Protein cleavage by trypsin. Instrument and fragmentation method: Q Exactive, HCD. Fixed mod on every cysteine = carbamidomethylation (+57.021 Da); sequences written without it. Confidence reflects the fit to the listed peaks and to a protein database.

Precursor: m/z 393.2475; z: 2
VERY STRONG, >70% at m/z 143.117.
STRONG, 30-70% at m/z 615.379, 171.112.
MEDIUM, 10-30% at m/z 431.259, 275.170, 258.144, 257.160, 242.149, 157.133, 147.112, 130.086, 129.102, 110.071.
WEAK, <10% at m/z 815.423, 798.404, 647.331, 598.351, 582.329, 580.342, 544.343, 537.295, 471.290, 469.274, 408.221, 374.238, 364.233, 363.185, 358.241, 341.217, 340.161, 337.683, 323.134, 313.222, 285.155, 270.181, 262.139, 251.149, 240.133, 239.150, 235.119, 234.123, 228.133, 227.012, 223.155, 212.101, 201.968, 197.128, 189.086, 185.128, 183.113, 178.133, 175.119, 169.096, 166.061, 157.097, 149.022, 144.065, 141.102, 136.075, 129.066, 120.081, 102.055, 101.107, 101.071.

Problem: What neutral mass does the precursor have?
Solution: Result 784.480 Da; calc: (m/z − 1.00728) × 2.

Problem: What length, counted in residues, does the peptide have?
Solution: Peptide length = 8 residues.

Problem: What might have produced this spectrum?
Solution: AVALGVQK
Assignment confidence: near certain, 99%
Could also be: nothing close

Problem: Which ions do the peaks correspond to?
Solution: 143.117 [a2]; 171.112 [b2]; 615.379 [y6]; 129.102 [y1-H2O]; 258.144 [y2-NH3]; 242.149 [b3]; 157.133 [int AL-CO]; 431.259 [y4]; 257.160 [y2-H2O]; 275.170 [y2]; 147.112 [y1]; 130.086 [y1-NH3]; 544.343 [y5]; 185.128 [int AL]; 101.071 [immonium Q]; 341.217 [int VALG]; 157.097 [int GV]; 285.155 [int GVQ]; 228.133 [int VQ]; 374.238 [y3]; 598.351 [y6-NH3]; 270.181 [int LGV]; 101.107 [immonium K]

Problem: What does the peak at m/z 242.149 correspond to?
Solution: Ion b3 is the peak at m/z 242.149: the first 3 residues (AVA), charge 1+.

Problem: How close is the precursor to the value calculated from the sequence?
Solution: The calculated value is m/z 393.2476, and the resulting error is -0.3 ppm.

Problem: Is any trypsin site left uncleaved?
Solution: It has none.